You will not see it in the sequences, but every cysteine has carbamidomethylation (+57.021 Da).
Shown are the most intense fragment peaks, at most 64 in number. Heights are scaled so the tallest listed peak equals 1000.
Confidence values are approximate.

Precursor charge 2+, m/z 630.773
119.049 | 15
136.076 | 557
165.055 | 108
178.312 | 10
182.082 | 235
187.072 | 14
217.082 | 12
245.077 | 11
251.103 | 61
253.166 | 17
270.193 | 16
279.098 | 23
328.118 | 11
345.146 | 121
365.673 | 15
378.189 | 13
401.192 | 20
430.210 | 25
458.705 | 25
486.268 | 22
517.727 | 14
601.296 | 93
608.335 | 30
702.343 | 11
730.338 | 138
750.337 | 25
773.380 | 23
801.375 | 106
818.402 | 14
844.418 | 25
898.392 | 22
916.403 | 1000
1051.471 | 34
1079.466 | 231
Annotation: y1 +Y 182.082 | y2 +Y 345.146 | b2 +LR 270.193 | b4 +SE 486.268 | b5 +D 601.296 | b6 +E 730.338 | b6^2 365.673 | b7 +A 801.375 | b7^2 401.192 | b8 +D 916.403 | b8^2 458.705 | b9 +Y 1079.466 | b2-17 253.166 | b8-18 898.392 | a6 702.343 | a7 773.380 | a9 1051.471 | internal AD 187.072 | internal SE 217.082 | internal ED 245.077 | internal DY-28 251.103 | internal DY 279.098 | immonium Y 136.076
Shortlist: {"LRSEDEADYY": 0.99}
Chemical formula: C54H77N13O22
Monoisotopic mass: 1259.5306 Da
Intensity explained: 91%
Bonds covered: 7 of 9
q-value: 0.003
Measured neutral mass: 1259.531 Da
Cleavage: one end was not made by the enzyme

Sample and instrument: The sample derives from Homo sapiens. Conditions of this sample: method: Orbitrap Fusion Lumos, chymotrypsin digest, EThcD. Enzyme: chymotrypsin. Fragmentation: HCD.